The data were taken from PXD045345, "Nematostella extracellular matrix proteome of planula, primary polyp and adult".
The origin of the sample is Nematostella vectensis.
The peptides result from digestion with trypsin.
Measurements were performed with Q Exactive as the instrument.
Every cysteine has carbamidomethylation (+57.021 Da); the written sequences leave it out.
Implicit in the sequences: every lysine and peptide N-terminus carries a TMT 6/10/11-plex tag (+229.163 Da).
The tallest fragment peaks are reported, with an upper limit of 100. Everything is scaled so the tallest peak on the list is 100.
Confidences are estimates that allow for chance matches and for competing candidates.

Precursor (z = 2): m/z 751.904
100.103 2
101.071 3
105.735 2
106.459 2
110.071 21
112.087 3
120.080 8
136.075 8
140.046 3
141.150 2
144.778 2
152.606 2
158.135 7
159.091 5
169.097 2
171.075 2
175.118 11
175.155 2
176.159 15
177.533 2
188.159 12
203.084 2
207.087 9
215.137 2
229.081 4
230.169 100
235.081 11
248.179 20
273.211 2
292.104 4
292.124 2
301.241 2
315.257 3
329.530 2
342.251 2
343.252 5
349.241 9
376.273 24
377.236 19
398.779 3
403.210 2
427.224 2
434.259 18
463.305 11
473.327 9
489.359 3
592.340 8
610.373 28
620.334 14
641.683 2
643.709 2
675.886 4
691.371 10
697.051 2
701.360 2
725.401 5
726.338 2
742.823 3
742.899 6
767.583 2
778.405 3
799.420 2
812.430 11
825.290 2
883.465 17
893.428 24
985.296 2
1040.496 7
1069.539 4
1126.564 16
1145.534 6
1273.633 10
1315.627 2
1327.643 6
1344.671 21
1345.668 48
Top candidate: FGWASDFSK
ID confidence: high
PTMs: only the fixed ones; Molecular formula: C66[13C]8H105N13[15N]2O18; Calculated mass: 1501.7971 Da; Intensity explained: 53%; Protein match: Uncharacterized protein (NEMVEDRAFT_v1g247082, A7SSA0); Protein positions: 300-308; Taxon: Nematostella vectensis; Neutral mass: 1501.793 Da; Residues the ladder does not order: none
Labelled peaks: 376.273 [y1]; 463.305 [y2]; 610.373 [y3]; 725.401 [y4]; 812.430 [y5]; 883.465 [y6]; 1069.539 [y7]; 1126.564 [y8]; 377.236 [b1]; 434.259 [b2]; 620.334 [b3]; 691.371 [b4]; 778.405 [b5]; 893.428 [b6]; 1040.496 [b7]; 349.241 [a1]; 592.340 [a3]; 742.899 [precursor-H2O^2+]; 120.080 [F immonium]; 159.091 [W immonium]; 230.169 [cleaved tag]